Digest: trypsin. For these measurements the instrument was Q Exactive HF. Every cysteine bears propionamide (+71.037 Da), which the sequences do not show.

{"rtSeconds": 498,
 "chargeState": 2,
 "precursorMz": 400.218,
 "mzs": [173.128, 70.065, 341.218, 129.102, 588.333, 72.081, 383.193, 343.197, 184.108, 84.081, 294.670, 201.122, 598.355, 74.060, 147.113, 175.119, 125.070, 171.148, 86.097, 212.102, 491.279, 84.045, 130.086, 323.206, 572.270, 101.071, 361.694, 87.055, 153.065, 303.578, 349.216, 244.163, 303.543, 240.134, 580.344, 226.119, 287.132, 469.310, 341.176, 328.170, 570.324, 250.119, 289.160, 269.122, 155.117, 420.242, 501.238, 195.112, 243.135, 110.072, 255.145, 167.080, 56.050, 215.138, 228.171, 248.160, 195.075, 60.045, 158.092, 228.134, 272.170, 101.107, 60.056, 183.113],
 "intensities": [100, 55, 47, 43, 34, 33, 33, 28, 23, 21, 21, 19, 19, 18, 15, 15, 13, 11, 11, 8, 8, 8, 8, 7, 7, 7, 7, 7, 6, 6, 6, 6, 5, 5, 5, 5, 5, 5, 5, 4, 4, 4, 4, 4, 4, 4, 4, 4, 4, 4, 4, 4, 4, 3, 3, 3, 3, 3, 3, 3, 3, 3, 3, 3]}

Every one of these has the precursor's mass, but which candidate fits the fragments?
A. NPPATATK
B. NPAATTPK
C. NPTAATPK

A.

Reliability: near certain
Peak identities:
147.11: y(1)
248.16: y(2)
420.24: y(4)
491.28: y(5)
588.33: y(6)
294.67: y(6)^2+
343.20: y(7)^2+
212.10: b(2)
129.10: y(1)-H2O
130.09: y(1)-NH3
570.32: y(6)-H2O
195.08: b(2)-NH3
87.06: a(1)
184.11: a(2)
70.07: imm. P
74.06: imm. T
84.08: imm. K-NH3
101.11: imm. K